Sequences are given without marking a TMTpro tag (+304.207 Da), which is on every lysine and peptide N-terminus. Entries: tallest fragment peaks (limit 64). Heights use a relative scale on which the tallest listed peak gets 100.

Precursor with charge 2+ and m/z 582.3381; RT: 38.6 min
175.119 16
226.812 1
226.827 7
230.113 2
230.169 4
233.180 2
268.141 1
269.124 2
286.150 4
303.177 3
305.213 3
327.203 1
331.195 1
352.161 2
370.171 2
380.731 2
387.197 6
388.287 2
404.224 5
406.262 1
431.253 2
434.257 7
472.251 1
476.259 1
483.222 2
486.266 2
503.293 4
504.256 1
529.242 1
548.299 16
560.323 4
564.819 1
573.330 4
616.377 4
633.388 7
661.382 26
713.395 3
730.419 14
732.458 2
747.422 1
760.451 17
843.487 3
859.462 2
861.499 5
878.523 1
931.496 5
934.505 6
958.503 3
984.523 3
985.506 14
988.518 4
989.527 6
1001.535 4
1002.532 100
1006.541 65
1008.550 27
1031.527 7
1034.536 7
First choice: ENIVTQR
How sure: confident
Lower-ranked matches: none in contention
Modified residues: only the fixed ones
Formula: C43[13C]7H87N13[15N]2O16
Calculated monoisotopic mass: 1162.6631 Da
Mass error: -1.2 ppm
Explained intensity: 34%
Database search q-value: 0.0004
Source protein: Phytoene dehydrogenase (Bd1724, Q6MMB2)
Protein positions: 414-420
Observed mass: 1162.662 Da
Residues the ladder does not order: none
Annotated peaks:
- b3, 661.382
- b4, 760.451
- y1, 175.119
- b2, 548.299
- y6, 730.419
- b1, 434.257
- a3, 633.388
- y3-NH3, 387.197
- b5, 861.499
- y3, 404.224
- parent-H2O^2, 573.330
- y2-NH3, 286.150
- y5, 616.377
- y4, 503.293
- cleaved tag, 305.213
- y6-NH3, 713.395
- b5-H2O, 843.487
- y2, 303.177
- y4-NH3, 486.266
- a4, 732.458
- a1, 406.262
- NIV internal, 327.203

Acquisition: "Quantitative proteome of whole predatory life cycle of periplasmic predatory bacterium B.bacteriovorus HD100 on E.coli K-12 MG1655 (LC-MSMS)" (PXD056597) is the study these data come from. The sample derives from Bdellovibrio bacteriovorus HD100. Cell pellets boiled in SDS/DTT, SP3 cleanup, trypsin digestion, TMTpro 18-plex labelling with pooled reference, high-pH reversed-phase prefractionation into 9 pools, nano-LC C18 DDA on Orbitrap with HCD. Recorded for this sample: strain: HD100 and K-12 MG1655; material: cell pellet; genotype: wild type; medium: Ca/HEPES buffer. enzyme=trypsin. Run on Orbitrap Fusion Lumos.